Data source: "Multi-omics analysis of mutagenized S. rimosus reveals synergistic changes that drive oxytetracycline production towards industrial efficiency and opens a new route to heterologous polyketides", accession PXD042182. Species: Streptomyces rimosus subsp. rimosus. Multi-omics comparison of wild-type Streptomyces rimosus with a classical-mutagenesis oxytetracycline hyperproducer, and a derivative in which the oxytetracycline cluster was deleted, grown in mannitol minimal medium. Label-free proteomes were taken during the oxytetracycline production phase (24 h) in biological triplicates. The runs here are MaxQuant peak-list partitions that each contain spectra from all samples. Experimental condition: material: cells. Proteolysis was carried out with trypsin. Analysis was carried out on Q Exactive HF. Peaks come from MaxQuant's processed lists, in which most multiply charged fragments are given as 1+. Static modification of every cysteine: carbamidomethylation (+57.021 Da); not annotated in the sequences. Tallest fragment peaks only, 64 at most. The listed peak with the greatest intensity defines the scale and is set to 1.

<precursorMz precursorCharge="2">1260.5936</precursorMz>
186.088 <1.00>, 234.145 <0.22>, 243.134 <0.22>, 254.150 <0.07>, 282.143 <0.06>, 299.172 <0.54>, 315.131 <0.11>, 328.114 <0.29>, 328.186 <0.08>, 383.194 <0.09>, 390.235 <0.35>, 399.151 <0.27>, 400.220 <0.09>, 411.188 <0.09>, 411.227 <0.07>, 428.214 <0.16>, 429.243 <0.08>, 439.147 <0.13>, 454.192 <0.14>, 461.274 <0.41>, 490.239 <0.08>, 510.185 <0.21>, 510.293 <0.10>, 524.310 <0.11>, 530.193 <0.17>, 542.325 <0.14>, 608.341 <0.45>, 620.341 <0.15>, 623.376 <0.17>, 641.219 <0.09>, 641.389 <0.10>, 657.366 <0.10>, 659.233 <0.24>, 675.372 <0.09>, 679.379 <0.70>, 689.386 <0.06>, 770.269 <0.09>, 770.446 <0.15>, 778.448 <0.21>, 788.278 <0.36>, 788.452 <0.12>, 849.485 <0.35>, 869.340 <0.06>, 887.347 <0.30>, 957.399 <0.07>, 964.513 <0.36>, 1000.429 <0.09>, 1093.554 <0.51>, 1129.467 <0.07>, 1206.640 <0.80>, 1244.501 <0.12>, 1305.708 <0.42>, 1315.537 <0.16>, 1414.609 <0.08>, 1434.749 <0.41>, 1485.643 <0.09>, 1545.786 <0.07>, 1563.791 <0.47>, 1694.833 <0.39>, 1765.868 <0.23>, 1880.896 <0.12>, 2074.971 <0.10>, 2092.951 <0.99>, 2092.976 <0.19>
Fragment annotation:
234.145 y2 +SK
390.235 y4 +GV
461.274 y5 +A
608.341 y6 +F
679.379 y7 +A
778.448 y8 +V
849.485 y9 +A
964.513 y10 +D
1093.554 y11 +E
1206.640 y12 +L
1305.708 y13 +V
1434.749 y14 +E
1563.791 y15 +E
1694.833 y16 +M
1765.868 y17 +A
1880.896 y18 +D
2092.976 y20 +PD
186.088 b2 +GQ
299.172 b3 +L
428.214 b4 +E
957.399 b9
1545.786 y15-H2O
2074.971 y20-H2O
282.143 b3-NH3
411.188 b4-NH3
400.220 a4
243.134 internal LE
328.114 internal PDD
399.151 internal PDDA
530.193 internal PDDAM
659.233 internal PDDAME
Plausible peptides:
  GQLEPDDAMEEVLEDAVAFAGVSK (99%)
Mass error: -0.4 ppm
From protein: NifU-like protein (nifU, A0ABY3ZAA2)
Protein positions: 94-117
Species: Streptomyces rimosus
Precursor neutral mass: 2519.173 Da
Stretches of unproven order: G1-Q2, P5-D6, G21-V22, S23-K24